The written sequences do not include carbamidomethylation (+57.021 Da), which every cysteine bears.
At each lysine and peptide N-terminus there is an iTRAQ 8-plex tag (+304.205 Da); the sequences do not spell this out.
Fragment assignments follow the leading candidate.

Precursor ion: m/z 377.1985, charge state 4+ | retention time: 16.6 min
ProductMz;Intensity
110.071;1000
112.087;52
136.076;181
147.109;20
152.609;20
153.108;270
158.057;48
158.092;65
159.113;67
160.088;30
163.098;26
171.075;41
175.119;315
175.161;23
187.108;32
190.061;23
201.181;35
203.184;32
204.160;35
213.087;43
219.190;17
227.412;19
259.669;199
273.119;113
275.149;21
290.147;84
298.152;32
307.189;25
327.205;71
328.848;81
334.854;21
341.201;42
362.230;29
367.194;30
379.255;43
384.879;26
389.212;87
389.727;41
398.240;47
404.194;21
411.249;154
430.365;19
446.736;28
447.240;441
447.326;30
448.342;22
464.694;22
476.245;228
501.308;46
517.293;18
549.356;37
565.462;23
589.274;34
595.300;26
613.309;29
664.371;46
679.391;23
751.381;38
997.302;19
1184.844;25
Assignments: 175.119 = y1, 290.147 = y2, 389.212 = y3, 476.245 = y4, 613.309 = y5, 362.230 = b1, 259.669 = b2++, 341.201 = b3++, 389.727 = b4++, 447.240 = b5++, 158.092 = y1-NH3, 273.119 = y2-NH3, 595.300 = y5-H2O, 298.152 = y5-H2O++, 404.194 = y7-H2O++, 501.308 = b2-NH3, 664.371 = b3-NH3, 159.113 = int. SV-CO, 187.108 = int. SV, 213.087 = int. PD, 110.071 = imm(H), 112.087 = imm(R-NH3), 136.076 = imm(Y)
Ranked matches:
* GRYPDHSVDR - 0.99
Modified residues: only the fixed ones
Formula: C57[13C]7H100N21[15N]O20
Mass error: -2.7 ppm
Share of listed intensity explained: 68%
Backbone bonds with an ion: 9 of 9
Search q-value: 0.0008

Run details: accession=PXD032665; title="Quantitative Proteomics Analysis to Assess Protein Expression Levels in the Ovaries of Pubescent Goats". The sample analysed here came from Capra hircus. Sample conditions: strain: Anhui white goat; material: ovary; itraq mix: prepubertal and pubertal ovaries. The digest was prepared with trypsin. The experiment used Q Exactive HF as its mass spectrometer.